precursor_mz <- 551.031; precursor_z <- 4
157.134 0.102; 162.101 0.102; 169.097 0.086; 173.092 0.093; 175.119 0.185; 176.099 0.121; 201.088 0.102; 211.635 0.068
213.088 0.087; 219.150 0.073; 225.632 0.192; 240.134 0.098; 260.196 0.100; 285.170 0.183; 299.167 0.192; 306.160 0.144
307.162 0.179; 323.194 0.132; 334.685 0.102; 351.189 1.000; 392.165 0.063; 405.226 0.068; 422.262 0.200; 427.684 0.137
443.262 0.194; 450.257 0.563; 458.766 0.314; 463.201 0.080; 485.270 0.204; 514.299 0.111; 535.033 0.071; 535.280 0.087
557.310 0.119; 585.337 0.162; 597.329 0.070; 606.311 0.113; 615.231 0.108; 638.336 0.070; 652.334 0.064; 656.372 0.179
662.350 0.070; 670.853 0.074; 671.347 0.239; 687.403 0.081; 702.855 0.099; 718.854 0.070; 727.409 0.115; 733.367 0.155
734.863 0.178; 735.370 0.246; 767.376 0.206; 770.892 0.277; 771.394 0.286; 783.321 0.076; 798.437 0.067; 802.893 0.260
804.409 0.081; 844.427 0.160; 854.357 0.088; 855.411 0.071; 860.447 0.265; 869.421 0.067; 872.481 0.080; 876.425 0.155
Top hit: RGHVFAEEQRPGTPM(+15.99)MTLK, high; RGHVFAEEQRPGTPMM(+15.99)TLK, very low
These differ only in where the modification sits.
Elemental formula: C94H153N29O28S2 | Monoisotopic mass: 2200.0881 Da | Intensity explained: 50% | Bond coverage: 9 of 18 | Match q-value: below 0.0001 | Observed mass: 2200.095 Da
Fragment assignments for the leading candidate:
176.099 b3(2+)
225.632 b4(2+)
260.196 y2
299.167 b5(2+)
323.194 a3
334.685 b6(2+)
351.189 b3
422.262 a4
450.257 b4
535.033 prec-64(4+)
535.280 prec-64(4+) 13C
597.329 b5
638.336 y11(2+)
670.853 y12-64(2+)
702.855 y12(2+)
733.367 b13(2+)
735.370 y13-64(2+)
767.376 y13(2+)
770.892 y14-64(2+)
771.394 y14-64(2+) 13C
802.893 y14(2+)
844.427 y15-64(2+)
855.411 b15(2+)
876.425 y15(2+)

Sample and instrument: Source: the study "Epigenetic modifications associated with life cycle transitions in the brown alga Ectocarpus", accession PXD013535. Sample origin: Ectocarpus siliculosus. The peptides come from proteins digested with trypsin. The measurements used Q Exactive HF-X as the mass spectrometer and HCD for fragmentation.